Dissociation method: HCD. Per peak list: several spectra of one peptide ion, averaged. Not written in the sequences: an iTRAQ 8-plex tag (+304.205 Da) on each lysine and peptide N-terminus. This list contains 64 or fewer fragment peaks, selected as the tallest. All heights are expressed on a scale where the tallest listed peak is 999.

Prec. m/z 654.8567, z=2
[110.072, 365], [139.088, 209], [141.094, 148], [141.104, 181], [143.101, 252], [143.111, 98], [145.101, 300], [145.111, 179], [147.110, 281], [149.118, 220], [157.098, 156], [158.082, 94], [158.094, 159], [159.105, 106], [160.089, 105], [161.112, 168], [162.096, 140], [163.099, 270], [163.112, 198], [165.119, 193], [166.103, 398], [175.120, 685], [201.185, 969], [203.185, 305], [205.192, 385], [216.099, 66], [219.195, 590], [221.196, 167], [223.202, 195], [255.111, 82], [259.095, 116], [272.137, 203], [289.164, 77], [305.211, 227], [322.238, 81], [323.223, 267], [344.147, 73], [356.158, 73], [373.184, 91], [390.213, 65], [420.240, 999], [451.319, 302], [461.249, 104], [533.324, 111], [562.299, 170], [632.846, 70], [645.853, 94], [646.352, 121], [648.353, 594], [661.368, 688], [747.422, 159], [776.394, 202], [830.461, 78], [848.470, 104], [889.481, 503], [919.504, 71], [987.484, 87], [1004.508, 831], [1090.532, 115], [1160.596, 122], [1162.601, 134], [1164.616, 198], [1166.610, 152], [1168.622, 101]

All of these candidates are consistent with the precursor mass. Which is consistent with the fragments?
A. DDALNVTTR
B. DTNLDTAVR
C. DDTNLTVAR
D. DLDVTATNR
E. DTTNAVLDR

Candidate D, DLDVTATNR.

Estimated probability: 99%
Labelled peaks: y1 175.120, y2 289.164, y3 390.213, y4 461.249, y5 562.299, y6 661.368, y7 776.394, y8 889.481, b1 420.240, b2 533.324, b3 648.353, b4 747.422, b5 848.470, b6 919.504, y1-NH3 158.094, y2-NH3 272.137, y3-NH3 373.184, b5-H2O 830.461, p-H2O++ 645.853, p-NH3++ 646.352, cleaved tag 305.211